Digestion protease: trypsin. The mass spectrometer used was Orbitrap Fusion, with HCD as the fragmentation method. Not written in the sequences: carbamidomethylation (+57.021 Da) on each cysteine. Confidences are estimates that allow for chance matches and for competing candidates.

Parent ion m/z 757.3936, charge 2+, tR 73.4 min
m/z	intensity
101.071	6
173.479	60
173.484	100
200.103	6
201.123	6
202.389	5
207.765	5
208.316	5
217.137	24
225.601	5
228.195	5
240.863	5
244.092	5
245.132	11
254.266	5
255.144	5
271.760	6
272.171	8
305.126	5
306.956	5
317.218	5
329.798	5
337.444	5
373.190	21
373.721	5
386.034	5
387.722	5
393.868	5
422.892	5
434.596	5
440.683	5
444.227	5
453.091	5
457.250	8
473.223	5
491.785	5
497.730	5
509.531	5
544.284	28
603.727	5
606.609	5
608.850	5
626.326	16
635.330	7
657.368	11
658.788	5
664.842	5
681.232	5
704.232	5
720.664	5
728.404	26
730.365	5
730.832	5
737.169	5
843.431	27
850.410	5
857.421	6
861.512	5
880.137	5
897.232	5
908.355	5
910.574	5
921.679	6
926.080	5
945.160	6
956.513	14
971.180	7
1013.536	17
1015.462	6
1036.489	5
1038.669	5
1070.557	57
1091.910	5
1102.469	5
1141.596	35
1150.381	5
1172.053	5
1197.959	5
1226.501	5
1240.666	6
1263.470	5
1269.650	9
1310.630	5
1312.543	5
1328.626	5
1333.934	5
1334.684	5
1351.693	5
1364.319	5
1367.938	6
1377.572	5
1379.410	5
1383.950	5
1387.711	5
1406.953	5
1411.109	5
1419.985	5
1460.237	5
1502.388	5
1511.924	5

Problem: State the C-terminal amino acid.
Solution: R = arginine.

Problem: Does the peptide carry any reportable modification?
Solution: Nope.

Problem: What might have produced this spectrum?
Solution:
1) MLQAGGLDAISANPR [99%]

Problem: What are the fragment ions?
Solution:
1070.557	y11
1141.596	y12
544.284	y5
843.431	y8
728.404	y7
217.137	a2
373.190	b3
1013.536	y10
626.326	y13-H2O++
956.513	y9
245.132	b2
657.368	y6
1269.650	y13
272.171	y2
457.250	y4
635.330	y13++
101.071	Imm-Q
857.421	b9
444.227	b4
255.144	y2-NH3

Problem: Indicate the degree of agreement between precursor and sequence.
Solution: theoretical_mz=757.3932; error=+0.5 ppm.

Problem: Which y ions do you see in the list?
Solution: y2, y4, y5, y6, y7, y8, y9, y10, y11, y12 and y13.

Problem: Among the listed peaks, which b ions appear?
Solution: b2, b3, b4 and b9.